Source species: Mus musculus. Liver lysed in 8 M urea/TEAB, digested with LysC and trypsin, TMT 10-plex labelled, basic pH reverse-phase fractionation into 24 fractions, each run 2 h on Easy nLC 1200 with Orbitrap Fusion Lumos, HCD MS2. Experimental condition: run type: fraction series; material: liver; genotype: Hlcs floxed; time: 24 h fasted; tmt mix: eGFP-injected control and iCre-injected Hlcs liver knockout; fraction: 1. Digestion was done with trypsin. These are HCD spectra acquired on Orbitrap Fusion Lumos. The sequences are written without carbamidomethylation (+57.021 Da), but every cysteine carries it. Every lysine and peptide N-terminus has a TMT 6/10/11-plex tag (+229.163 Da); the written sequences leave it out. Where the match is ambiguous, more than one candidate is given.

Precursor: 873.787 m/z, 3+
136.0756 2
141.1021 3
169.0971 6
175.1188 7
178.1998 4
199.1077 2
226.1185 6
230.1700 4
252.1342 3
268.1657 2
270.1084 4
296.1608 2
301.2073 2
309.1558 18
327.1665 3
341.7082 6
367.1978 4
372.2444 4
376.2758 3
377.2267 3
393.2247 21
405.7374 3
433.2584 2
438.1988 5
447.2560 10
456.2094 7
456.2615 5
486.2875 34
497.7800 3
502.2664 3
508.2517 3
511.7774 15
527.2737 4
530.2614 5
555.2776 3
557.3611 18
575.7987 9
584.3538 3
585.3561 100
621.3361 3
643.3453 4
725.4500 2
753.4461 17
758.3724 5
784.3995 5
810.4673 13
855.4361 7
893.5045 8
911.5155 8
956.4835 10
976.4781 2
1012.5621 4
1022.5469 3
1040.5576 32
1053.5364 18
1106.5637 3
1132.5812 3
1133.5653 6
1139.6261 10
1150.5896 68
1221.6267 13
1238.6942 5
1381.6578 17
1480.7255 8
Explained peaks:
| m/z | ion |
|---|---|
| 175.1188 | y1 +R |
| 393.2247 | y3 +FA |
| 508.2517 | y4 +D |
| 621.3361 | y5 +I |
| 784.3995 | y6 +Y |
| 855.4361 | y7 +A |
| 956.4835 | y8 +T |
| 1053.5364 | y9 +P |
| 527.2737 | y9 2+ |
| 1150.5896 | y10 +P |
| 575.7987 | y10 2+ |
| 1221.6267 | y11 +A |
| 1381.6578 | y12 +C |
| 1480.7255 | y13 +V |
| 301.2073 | b1 +A |
| 372.2444 | b2 +A |
| 486.2875 | b3 +N |
| 585.3561 | b4 +V |
| 753.4461 | b6 +PA |
| 810.4673 | b7 +G |
| 911.5155 | b8 +T |
| 1040.5576 | b9 +E |
| 1139.6261 | b10 +V |
| 1238.6942 | b11 +V |
| 1132.5812 | y10-H2O |
| 1133.5653 | y10-NH3 |
| 893.5045 | b8-H2O |
| 1022.5469 | b9-H2O |
| 557.3611 | a4 |
| 725.4500 | a6 |
| 1012.5621 | a9 |
| 141.1021 | int. PA-CO |
| 169.0971 | int. PA |
| 199.1077 | int. PT |
| 226.1185 | int. PAG |
| 268.1657 | int. VPA |
| 296.1608 | int. PPT |
| 327.1665 | int. PAGT |
| 367.1978 | int. APPT |
| 456.2094 | int. PAGTE |
| 530.2614 | int. PPTAY |
| 555.2776 | int. PAGTEV |
| 643.3453 | int. PPTAYI |
| 136.0756 | Y immonium |
| 230.1700 | tag ion |
Putative IDs:
1) AANVPAGTEVVCAPPTAYIDFAR - high
Elemental formula: C114[13C]4H184N29[15N]O35S; Explained intensity: 84%; Bonds covered: 20 of 22; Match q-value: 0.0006; From protein: Triosephosphate isomerase (Tpi1, P17751); Residues: 31-53; Species: Mus musculus; Observed mass: 2618.339 Da; Specificity: one end was not made by the enzyme